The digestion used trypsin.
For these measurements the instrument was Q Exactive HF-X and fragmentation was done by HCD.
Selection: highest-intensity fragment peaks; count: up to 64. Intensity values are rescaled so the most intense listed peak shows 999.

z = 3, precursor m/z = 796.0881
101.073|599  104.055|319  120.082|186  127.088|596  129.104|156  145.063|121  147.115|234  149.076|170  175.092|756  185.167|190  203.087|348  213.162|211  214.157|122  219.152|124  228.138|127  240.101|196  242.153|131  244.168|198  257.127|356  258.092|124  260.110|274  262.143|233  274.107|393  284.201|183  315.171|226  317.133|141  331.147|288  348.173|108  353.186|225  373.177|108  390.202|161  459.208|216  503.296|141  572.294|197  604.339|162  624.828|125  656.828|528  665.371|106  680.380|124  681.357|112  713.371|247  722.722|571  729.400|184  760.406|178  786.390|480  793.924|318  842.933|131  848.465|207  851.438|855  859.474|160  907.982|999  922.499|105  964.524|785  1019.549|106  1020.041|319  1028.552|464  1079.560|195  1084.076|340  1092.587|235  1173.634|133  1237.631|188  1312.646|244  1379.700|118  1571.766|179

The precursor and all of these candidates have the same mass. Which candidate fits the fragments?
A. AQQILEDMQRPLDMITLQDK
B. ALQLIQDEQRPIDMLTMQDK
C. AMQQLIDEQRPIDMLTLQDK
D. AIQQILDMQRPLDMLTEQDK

C (AMQQLIDEQRPIDMLTLQDK).

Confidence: 0.99
Ion assignments: 101.07 [imm Q] | 104.06 [imm M] | 129.10 [y1-H2O+] | 147.12 [y1+] | 175.09 [a2+] | 203.09 [b2+] | 214.16 [QL-CO internal] | 242.15 [QL internal] | 257.13 [QQ internal] | 260.11 [MQ internal] | 262.14 [y2+] | 331.15 [b3+] | 373.18 [y3-NH3+] | 390.20 [y3+] | 459.21 [b4+] | 572.29 [b5+] | 604.34 [y5+] | 665.37 [y11++] | 729.40 [y12++] | 793.92 [y13++] | 842.93 [y14-NH3++] | 848.47 [y7+] | 851.44 [y14++] | 907.98 [y15++] | 964.52 [y16++] | 1019.55 [y17-H2O++] | 1020.04 [y17-NH3++] | 1028.55 [y17++] | 1084.08 [y18-NH3++] | 1092.59 [y18++] | 1173.63 [y10+]
Looks chimeric with: IVAAGTGYVLNDGSVR (2+, m/z 796.44): 213.16 [b2+] | 284.20 [b3+] | 760.41 [y7+] | 859.47 [y8+] | 1079.56 [y10+] | 1237.63 [y12+] | 1379.70 [y14+]